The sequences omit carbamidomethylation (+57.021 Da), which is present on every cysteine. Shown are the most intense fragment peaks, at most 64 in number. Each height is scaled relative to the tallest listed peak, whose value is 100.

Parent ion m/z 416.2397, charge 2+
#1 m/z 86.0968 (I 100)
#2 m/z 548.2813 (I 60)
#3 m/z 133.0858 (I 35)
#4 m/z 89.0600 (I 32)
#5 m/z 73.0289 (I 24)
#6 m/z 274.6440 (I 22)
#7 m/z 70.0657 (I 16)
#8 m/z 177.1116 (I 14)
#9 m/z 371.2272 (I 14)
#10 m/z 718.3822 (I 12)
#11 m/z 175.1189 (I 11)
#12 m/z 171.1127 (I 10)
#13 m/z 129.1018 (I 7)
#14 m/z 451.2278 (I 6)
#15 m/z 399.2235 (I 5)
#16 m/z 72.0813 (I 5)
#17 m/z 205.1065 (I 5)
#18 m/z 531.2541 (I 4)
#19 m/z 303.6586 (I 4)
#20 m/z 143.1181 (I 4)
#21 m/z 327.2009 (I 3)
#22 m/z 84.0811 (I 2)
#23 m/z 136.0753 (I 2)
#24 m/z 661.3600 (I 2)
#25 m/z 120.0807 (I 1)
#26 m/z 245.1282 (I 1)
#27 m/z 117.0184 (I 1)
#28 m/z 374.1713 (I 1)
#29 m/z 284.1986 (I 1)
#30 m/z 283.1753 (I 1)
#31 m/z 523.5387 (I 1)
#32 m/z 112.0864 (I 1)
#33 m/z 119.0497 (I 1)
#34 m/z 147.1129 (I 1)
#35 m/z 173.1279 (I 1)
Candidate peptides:
  LGLPFER, 98%
Modified residues: none
Theoretical neutral mass: 830.4650 Da
Explained intensity: 61%
Cleavages seen: 5 of 6
Order taken from the database: F5-E6
Ion assignments: imm(P) 70.0657, imm(L/I) 86.0968, imm(R-NH3) 112.0864, imm(F) 120.0807, a2 143.1181, b2 171.1127, y1 175.1189, PF internal 245.1282, y4++ 274.6440, b3 284.1986, PFE internal 374.1713, y3 451.2278, y4-NH3 531.2541, y4 548.2813, y5 661.3600, y6 718.3822

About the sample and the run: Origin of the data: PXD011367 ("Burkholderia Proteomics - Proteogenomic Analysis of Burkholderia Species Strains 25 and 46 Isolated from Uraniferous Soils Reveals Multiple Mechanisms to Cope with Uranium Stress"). Origin (species): Burkholderia sp. H5.7(2011). Conditions of this sample: strain: SRS-46; genome: SAMN08567954; material: cells; treatment: untreated (no uranium); dose: 0 µM uranium; time: 1 day; medium: 4 M medium with 0.04% yeast extract. Digest: trypsin. Instrument for these spectra: Q Exactive.